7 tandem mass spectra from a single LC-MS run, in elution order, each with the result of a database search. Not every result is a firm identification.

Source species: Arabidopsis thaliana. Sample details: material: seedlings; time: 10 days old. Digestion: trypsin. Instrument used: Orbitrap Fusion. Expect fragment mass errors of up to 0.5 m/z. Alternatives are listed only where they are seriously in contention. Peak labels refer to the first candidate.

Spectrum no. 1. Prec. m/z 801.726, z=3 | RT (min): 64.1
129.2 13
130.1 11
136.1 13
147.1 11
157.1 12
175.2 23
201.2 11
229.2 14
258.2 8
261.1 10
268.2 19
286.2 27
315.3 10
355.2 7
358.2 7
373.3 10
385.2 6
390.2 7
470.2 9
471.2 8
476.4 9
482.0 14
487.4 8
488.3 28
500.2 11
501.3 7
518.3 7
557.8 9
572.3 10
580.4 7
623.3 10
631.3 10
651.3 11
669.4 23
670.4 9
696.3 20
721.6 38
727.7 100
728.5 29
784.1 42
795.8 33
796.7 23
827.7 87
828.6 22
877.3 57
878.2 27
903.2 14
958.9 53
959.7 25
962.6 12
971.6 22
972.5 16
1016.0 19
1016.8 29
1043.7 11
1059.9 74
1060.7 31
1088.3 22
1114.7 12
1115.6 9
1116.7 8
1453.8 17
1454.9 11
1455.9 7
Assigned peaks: 175.2 [y1 +R]; 572.3 [y4 +PHY]; 669.4 [y5 +P]; 1114.7 [y9]; 557.8 [y9²⁺]; 1453.8 [y12 +PIE]; 727.7 [y12²⁺]; 784.1 [y13²⁺ +I]; 827.7 [y14²⁺ +S]; 877.3 [y15²⁺ +V]; 958.9 [y16²⁺ +Y]; 1016.0 [y17²⁺ +D]; 1059.9 [y18²⁺ +S]; 286.2 [b2 +[Acetyl]-DQ]; 373.3 [b3 +S]; 488.3 [b4 +D]; 651.3 [b5 +Y]; 157.1 [y1-H2O]; 268.2 [b2-H2O]; 355.2 [b3-H2O]; 470.2 [b4-H2O]; 258.2 [a2]; 623.3 [a5]; 795.8 [parent-H2O³⁺]; 136.1 [imm. Y]; 670.4 [y5 M+1]; 1115.6 [y9 M+1]; 1454.9 [y12 M+1]
First choice: [Acetyl]-DQSDYVSIPIEGPYKPPHYR
Probability: 55%
Close rivals: anything else, 45%

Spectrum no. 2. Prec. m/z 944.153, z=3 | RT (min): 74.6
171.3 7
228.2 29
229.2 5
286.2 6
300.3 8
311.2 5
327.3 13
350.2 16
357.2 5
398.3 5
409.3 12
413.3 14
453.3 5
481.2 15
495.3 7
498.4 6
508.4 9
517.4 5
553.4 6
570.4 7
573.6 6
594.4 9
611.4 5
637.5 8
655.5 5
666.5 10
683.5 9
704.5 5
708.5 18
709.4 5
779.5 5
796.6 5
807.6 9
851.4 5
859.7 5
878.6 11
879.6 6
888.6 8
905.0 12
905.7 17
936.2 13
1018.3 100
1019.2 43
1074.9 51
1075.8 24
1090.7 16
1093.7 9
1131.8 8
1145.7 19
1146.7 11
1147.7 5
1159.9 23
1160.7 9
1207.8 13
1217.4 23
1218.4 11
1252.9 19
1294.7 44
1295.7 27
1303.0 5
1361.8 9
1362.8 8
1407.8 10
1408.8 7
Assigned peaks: 704.5 [y6]; 1090.7 [y9 +PSW[Oxidation]]; 905.0 [y17²⁺]; 1018.3 [y19²⁺ +PE]; 1074.9 [y20²⁺ +I]; 1159.9 [y22²⁺ +GI]; 1217.4 [y23²⁺ +D]; 1252.9 [y24²⁺ +A]; 228.2 [b2 +LN]; 327.3 [b3 +V]; 398.3 [b4 +A]; 570.4 [b6 +DG]; 683.5 [b7 +I]; 796.6 [b8 +I]; 498.4 [y4-H2O]; 888.6 [y7-H2O]; 495.3 [b5-H2O]; 553.4 [b6-NH3]; 666.5 [b7-NH3]; 779.5 [b8-NH3]; 655.5 [a7]
First choice: LNVADGIIPEPLGGAHADPSW[Oxidation]TSQQIK
Probability: 30%
Close rivals: anything else, 70%

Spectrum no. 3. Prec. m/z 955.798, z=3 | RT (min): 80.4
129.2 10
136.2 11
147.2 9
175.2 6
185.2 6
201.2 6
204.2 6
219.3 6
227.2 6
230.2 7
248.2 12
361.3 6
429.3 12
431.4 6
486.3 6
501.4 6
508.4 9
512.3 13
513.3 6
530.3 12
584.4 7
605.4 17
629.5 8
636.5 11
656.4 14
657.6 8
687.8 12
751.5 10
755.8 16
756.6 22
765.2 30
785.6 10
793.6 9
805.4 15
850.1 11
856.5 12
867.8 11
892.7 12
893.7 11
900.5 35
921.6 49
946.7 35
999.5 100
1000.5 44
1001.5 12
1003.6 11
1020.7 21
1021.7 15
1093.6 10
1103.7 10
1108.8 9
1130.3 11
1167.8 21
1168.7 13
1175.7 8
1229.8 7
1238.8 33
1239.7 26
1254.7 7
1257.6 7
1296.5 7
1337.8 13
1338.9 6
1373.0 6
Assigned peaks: 147.2 [y1 +K]; 248.2 [y2 +T]; 361.3 [y3 +I]; 508.4 [y4 +F]; 636.5 [y5 +Q]; 751.5 [y6 +D]; 921.6 [y8 +GL]; 1020.7 [y9 +V]; 1167.8 [y10 +M[Oxidation]]; 584.4 [y10²⁺]; 1238.8 [y11 +A]; 1337.8 [y12 +V]; 656.4 [b5]; 785.6 [b6 +E]; 900.5 [b7 +D]; 999.5 [b8 +V]; 765.2 [b13²⁺]; 850.1 [b15²⁺ +VA]; 129.2 [y1-H2O]; 230.2 [y2-H2O]; 1003.6 [y9-NH3]; 805.4 [y15²⁺ or b14-H2O²⁺]; 1000.5 [b8 M+1]; 1021.7 [y9 M+1]; 1168.7 [y10 M+1]; 1239.7 [y11 M+1]; 1338.9 [y12 M+1]
First choice: [Acetyl]-RQETVEDVPC[Carbamidomethyl]GNTVAM[Oxidation]VGLDQFITK
Probability: 55%
Close rivals: anything else, 45%

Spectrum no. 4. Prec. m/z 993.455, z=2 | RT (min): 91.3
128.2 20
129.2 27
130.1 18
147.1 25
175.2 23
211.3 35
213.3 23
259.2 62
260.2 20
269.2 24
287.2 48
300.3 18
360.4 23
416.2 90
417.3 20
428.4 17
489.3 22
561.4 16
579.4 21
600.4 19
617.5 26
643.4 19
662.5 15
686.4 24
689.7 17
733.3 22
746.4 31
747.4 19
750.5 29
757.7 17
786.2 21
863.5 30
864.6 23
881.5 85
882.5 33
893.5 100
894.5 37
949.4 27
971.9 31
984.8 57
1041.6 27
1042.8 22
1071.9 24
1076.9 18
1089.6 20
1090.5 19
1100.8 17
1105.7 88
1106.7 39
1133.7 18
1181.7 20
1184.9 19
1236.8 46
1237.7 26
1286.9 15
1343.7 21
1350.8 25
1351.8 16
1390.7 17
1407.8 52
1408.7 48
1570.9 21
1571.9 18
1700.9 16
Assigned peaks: 147.1 [y1 +K]; 360.4 [y3 +NV]; 489.3 [y4 +E]; 617.5 [y5 +Q]; 746.4 [y6 +E]; 893.5 [y7 +M[Oxidation]]; 1105.7 [y9 +LV]; 1236.8 [y10 +M]; 1350.8 [y11 +N]; 1407.8 [y12 +G]; 1570.9 [y13 +Y]; 786.2 [y13²⁺]; 287.2 [b2 +[Acetyl]-LM]; 416.2 [b3 +E]; 579.4 [b4 +Y]; 750.5 [b6 +GN]; 881.5 [b7 +M]; 129.2 [y1-H2O]; 600.4 [y5-NH3]; 1390.7 [y12-NH3]; 269.2 [b2-H2O]; 561.4 [b4-H2O]; 733.3 [b6-NH3]; 863.5 [b7-H2O]; 128.2 [a1]; 259.2 [a2]; 984.8 [parent-H2O²⁺]; 417.3 [b3 M+1]; 882.5 [b7 M+1]; 894.5 [y7 M+1]; 1106.7 [y9 M+1]; 1237.7 [y10 M+1]; 1351.8 [y11 M+1]; 1408.7 [y12 M+1]; 1571.9 [y13 M+1]
First choice: [Acetyl]-LMEYGNMLVM[Oxidation]EQENVK
Probability: 65%
Close rivals: anything else, 35%

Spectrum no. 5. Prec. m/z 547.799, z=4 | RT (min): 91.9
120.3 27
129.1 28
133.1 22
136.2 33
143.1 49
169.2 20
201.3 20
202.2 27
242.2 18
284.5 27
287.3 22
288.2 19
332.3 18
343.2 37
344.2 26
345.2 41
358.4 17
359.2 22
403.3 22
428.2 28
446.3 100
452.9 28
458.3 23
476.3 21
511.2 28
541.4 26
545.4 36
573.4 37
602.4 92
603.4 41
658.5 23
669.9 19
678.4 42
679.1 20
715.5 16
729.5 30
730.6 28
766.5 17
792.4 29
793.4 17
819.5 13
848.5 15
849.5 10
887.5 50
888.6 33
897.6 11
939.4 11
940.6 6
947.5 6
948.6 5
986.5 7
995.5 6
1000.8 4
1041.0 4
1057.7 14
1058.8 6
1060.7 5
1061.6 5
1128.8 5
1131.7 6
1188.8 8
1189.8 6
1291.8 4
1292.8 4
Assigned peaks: 359.2 [y3 +LAR]; 446.3 [y4 +S]; 545.4 [y5 +V]; 602.4 [y6 +G]; 715.5 [y7 +L]; 358.4 [y7²⁺]; 887.5 [y9 +N[Deamidated]G]; 1000.8 [y10 +I]; 1057.7 [y11 +G]; 1128.8 [y12 +A]; 1291.8 [y13 +Y]; 143.1 [b2 +AA]; 242.2 [b3 +V]; 343.2 [b4 +T]; 511.2 [b6 +PA]; 658.5 [b7 +F]; 729.5 [b8 +A]; 897.6 [b10 +PA]; 1060.7 [b11 +Y]; 1131.7 [b12 +A]; 1188.8 [b13 +G]; 428.2 [y4-H2O]; 120.3 [imm. F]; 136.2 [imm. Y]; 603.4 [y6 M+1]; 888.6 [y9 M+1]; 1058.8 [y11 M+1]; 1189.8 [b13 M+1]; 1292.8 [y13 M+1]
First choice: AAVTPAFAPAYAGIN[Deamidated]GLGVSLAR
Probability: 95%
Close rivals: -
Modifications: deamidation on N15
Calculated monoisotopic mass: 2187.1688 Da
Cleavages seen: 16 of 22
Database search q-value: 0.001
Residues whose order the peaks leave open: P5-A6, P9-A10, N15-G16, L21-R23

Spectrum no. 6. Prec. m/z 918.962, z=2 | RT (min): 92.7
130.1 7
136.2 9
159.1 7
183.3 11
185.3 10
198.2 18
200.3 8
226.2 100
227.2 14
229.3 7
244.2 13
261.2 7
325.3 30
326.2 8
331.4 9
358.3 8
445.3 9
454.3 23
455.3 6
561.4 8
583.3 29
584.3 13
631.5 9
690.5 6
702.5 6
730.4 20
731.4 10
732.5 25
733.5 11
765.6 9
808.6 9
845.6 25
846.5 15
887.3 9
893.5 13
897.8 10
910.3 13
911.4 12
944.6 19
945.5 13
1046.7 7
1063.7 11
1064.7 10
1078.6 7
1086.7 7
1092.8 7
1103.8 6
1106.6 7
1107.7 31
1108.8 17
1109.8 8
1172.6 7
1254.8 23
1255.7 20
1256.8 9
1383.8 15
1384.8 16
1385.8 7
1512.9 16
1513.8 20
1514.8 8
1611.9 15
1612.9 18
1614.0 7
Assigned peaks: 244.2 [y2 +PK]; 331.4 [y3 +S]; 445.3 [y4 +N]; 631.5 [y5 +W]; 732.5 [y6 +T]; 845.6 [y7 +I]; 944.6 [y8 +V]; 1107.7 [y9 +Y]; 1254.8 [y10 +F]; 1383.8 [y11 +E]; 1512.9 [y12 +E]; 1611.9 [y13 +V]; 226.2 [b2 +[Delta:H(2)C(2)]-AQ]; 325.3 [b3 +V]; 454.3 [b4 +E]; 583.3 [b5 +E]; 730.4 [b6 +F]; 893.5 [b7 +Y]; 130.1 [y1-NH3]; 198.2 [a2]; 702.5 [a6]; 910.3 [parent-H2O²⁺]; 136.2 [imm. Y]; 159.1 [imm. W]; 455.3 [b4 M+1]; 584.3 [b5 M+1]; 731.4 [b6 M+1]; 733.5 [y6 M+1]; 846.5 [y7 M+1]; 945.5 [y8 M+1]; 1108.8 [y9 M+1]; 1255.7 [y10 M+1]; 1384.8 [y11 M+1]; 1612.9 [y13 M+1]
First choice: [Delta:H(2)C(2)]-AQVEEFYVITWNSPK
Probability: 90%
Close rivals: -
Modifications: an acetaldehyde adduct on the N-terminus
Calculated monoisotopic mass: 1835.9094 Da
Cleavages seen: 12 of 14
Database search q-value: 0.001
Residues whose order the peaks leave open: A1-Q2, P14-K15

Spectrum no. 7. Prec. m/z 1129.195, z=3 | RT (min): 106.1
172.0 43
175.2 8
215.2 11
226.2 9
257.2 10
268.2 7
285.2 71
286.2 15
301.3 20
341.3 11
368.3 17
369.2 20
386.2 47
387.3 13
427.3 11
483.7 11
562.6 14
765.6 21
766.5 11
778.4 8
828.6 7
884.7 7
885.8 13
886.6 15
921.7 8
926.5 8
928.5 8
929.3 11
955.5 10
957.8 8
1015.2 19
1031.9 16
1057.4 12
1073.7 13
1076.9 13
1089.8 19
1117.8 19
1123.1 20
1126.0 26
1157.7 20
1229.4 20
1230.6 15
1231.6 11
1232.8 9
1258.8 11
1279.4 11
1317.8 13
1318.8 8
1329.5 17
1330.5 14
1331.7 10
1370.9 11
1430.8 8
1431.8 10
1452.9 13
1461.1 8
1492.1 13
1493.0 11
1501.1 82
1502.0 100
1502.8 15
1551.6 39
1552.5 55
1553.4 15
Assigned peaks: no ion series assigned
First choice: unidentified